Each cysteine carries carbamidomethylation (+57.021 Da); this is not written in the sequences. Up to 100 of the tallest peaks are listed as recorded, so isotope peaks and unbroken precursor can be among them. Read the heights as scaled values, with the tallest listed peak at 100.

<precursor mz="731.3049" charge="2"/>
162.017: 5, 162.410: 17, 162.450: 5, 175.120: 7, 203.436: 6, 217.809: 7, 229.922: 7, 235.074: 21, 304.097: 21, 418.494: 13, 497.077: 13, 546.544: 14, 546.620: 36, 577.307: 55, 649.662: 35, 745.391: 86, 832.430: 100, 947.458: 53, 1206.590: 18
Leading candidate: SM(+15.99)S(+79.97)LDSPAPFSAR [probable]
Modifications: oxidation on M2 and phosphorylation on S3 | Molecular formula: C58H93N16O24PS | Monoisotopic mass: 1460.6007 Da | Matched intensity: 66% | Backbone bonds with an ion: 6 of 12 | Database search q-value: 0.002 | Measured neutral mass: 1460.595 Da
Fragment matches: 175.120 y1, 235.074 b2, 304.097 b3-H3PO4, 577.307 y5, 745.391 y7, 832.430 y8, 947.458 y9

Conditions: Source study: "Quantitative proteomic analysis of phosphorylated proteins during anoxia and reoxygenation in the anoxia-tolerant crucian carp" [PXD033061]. Species sampled: Carassius carassius. The protease here was trypsin. Acquisition was done on Q Exactive.